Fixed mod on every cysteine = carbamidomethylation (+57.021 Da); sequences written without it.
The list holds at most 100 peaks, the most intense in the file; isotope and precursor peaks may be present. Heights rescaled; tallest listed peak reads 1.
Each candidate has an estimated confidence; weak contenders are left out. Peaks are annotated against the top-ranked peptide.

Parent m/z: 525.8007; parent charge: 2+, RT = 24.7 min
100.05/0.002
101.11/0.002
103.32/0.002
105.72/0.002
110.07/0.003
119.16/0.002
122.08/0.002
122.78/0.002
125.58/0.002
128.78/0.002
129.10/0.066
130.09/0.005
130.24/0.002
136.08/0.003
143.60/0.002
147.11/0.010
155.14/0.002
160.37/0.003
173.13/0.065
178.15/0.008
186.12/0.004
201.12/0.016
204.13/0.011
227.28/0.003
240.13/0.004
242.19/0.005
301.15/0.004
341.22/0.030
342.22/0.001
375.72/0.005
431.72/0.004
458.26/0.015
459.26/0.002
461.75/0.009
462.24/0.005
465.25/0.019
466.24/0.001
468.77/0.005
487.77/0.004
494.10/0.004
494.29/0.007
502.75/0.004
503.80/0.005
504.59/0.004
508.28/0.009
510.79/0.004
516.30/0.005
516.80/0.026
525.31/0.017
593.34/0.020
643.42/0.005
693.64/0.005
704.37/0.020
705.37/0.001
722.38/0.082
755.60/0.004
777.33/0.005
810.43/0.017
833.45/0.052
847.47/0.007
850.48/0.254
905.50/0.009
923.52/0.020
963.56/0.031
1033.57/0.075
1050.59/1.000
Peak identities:
147.11 → y1+ +K
204.13 → y2+ +G
465.25 → y4+ +FN
593.34 → y5+ +K
722.38 → y6+ +E
850.48 → y7+ +K
963.56 → y8+ +L
201.12 → b2+ +SL
458.26 → b4+ +KE
847.47 → b7+ +KFN
129.10 → y1-H2O+
130.09 → y1-NH3+
186.12 → y2-H2O+
301.15 → y3-NH3+
704.37 → y6-H2O+
833.45 → y7-NH3+
173.13 → a2+
516.80 → precursor-H2O++
1050.59 → precursor+
101.11 → Imm-K
459.26 → b4+ iso1
Proposed peptide: SLKEKFNGK (prob. 0.99)
Molecular formula: C47H79N13O14; Calculated monoisotopic mass: 1049.5869 Da; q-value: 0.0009

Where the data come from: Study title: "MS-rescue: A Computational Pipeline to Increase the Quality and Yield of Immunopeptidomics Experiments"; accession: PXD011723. The biological material was derived from Homo sapiens. Sample details: strain: Jurkat; material: cells; health: T-cell acute lymphoblastic leukemia; treatment: lysis with sodium deoxycholate; dose: 0.25% (w/v); extract: HLA class I immunoprecipitation (W6/32); fraction: pooled even fractions. Enzyme field: none; sample not digested. Measurements were performed with Orbitrap Fusion Lumos as the instrument.